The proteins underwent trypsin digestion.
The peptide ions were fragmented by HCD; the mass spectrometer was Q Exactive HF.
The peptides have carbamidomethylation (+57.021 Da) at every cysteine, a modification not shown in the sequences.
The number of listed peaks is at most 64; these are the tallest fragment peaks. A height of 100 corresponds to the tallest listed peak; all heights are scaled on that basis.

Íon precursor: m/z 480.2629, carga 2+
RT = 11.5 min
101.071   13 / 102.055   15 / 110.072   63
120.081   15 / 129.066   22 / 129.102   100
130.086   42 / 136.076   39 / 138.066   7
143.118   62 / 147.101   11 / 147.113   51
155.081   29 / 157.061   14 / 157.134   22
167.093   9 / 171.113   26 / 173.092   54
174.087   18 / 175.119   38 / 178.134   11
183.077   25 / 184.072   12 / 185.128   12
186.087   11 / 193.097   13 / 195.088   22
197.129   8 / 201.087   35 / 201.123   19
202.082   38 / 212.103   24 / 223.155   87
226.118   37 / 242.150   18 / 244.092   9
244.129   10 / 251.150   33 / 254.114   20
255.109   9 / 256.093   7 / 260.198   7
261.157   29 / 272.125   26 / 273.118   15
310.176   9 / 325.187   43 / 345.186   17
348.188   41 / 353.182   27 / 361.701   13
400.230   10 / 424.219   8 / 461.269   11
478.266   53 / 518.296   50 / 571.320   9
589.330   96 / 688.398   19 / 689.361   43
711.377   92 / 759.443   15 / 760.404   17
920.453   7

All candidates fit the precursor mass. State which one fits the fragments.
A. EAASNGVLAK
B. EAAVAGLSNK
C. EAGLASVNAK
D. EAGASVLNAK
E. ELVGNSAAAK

Answer: B

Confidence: high
Marked peaks: y1 at 147.113 | y2 at 261.157 | y3 at 348.188 | y4 at 461.269 | y5 at 518.296 | y6 at 589.330 | y7 at 688.398 | y8 at 759.443 | b2 at 201.087 | b3 at 272.125 | y1-H2O at 129.102 | y1-NH3 at 130.086 | y6-H2O at 571.320 | b2-H2O at 183.077 | b3-H2O at 254.114 | b4-H2O at 353.182 | b5-H2O at 424.219 | a1 at 102.055 | a2 at 173.092 | a3 at 244.129 | AAV internal at 242.150
Looks chimeric with: NSAPNPSFK, charge 2, m/z 481.24; its peaks: b2 at 202.082 | b3 at 273.118 | y4 at 478.266 | y6 at 689.361 | y7 at 760.404